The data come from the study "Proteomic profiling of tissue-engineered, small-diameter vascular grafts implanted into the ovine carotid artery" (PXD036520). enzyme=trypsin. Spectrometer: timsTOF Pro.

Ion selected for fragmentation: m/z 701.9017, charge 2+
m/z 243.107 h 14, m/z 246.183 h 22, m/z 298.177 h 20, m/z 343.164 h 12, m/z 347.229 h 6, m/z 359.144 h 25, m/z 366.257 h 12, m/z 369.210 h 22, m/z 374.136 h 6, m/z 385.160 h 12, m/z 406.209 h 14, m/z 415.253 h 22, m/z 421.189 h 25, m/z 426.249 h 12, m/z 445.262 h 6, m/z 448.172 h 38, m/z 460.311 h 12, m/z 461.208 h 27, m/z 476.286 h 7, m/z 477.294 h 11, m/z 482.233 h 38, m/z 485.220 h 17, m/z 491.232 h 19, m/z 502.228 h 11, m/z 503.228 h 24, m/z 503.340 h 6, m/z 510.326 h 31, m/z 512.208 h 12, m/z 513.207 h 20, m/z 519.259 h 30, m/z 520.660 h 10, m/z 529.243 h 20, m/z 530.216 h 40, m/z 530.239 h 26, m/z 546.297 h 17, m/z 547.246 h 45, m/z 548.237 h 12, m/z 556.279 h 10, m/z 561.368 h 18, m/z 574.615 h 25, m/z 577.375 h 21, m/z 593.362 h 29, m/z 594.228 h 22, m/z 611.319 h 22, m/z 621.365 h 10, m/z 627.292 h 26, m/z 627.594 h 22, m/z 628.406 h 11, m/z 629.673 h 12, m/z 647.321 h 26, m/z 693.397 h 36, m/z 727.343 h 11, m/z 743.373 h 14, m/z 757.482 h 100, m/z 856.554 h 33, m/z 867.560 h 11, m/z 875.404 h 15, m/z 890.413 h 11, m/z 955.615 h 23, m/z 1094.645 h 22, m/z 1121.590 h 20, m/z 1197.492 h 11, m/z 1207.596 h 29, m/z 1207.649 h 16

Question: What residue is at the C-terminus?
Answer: Lysine, written K.

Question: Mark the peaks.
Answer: 757.482: y7, 547.246: b5, 530.216: b5-NH3, 693.397: p-NH3++, 856.554: y8, 519.259: a5, 955.615: y9, 415.253: internal-VTIT, 246.183: y2, 298.177: internal-PVT, 529.243: b5-H2O, 561.368: y5, 743.373: b7, 460.311: y4, 347.229: y3

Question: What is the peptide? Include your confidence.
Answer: FGNEVVPVTITVK
Posterior probability: 0.99

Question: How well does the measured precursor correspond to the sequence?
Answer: The error is +1.5 ppm relative to the theoretical m/z of 701.9007.

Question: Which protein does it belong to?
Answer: Acetyl-CoA acetyltransferase 1 (ACAT1, A0AC11ET03), residues 252 to 264.